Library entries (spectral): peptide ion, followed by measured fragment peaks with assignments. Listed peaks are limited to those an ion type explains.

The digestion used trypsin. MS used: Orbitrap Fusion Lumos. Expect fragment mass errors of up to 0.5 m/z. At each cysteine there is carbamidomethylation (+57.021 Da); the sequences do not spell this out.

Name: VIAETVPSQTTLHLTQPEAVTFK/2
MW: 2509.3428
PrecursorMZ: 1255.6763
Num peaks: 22
147.1 20 y1
185.3 36 a2
213.2 42 b2
284.2 60 b3
294.2 28 y2
385.3 13 a4
395.3 71 y3
413.2 28 b4
494.3 23 y4
496.3 82 b5-H2O
497.3 17 b5-H2O isotope
514.3 46 b5
565.3 22 y5
595.4 36 b6-H2O
613.4 16 b6
791.5 68 y7
792.4 14 y7 isotope
940.7 15 y17-H2O++
949.6 100 y17++
1020.5 30 y9
1133.6 18 y10
1270.6 17 y11
Confidence in the match: secure

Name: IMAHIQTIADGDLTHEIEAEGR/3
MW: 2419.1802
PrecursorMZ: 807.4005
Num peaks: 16
110.2 97 immonium H
175.2 44 y1
227.2 100 b4++ or b2-H2O
232.2 60 y2
298.2 42 b3-H2O
453.3 94 b4
561.3 51 y5
566.2 58 b5
663.8 68 y12++
674.3 66 y6
694.3 39 b6
756.9 41 y14++
803.4 69 y7
927.9 54 y17++
940.6 65 y8
984.5 43 y18++
Confidence in the match: secure